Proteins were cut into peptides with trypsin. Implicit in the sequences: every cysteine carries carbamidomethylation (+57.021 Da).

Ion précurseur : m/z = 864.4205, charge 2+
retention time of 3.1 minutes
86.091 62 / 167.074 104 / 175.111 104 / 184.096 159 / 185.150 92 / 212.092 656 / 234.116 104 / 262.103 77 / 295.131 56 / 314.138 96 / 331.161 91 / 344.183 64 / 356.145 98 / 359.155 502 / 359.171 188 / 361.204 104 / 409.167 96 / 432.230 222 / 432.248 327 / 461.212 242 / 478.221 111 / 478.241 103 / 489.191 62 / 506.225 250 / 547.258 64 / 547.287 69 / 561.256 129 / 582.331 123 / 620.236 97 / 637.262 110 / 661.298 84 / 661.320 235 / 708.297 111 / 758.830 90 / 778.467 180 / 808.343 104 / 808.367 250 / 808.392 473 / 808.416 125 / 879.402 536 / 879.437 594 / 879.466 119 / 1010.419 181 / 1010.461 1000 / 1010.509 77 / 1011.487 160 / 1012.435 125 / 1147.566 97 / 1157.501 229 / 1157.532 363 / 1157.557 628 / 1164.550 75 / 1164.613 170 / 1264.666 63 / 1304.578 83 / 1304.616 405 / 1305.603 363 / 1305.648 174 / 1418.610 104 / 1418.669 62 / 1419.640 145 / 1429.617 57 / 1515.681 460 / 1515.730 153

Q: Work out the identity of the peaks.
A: {"y4": 432.25, "y5 +D": 547.29, "y6 +N": 661.32, "y7 +F": 808.39, "y8 +A": 879.44, "y9 +M": 1010.46, "y10 +F": 1157.53, "y11 +F": 1304.62, "y12 +N": 1418.67, "y13 +P": 1515.68, "b10-NH3": 1164.55, "int PNF": 359.17}

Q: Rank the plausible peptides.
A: LVPNFFMAFNDASVR
Conf.: 99%
Alternative assignments: none in contention

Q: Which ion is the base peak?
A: The signal at m/z 1010.461 corresponds to y9, namely the last 9 residues (MAFNDASVR), charge 1+.

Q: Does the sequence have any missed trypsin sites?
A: Missed cleavages: none.

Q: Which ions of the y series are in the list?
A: y4, y5, y6, y7, y8, y9, y10, y11, y12 and y13.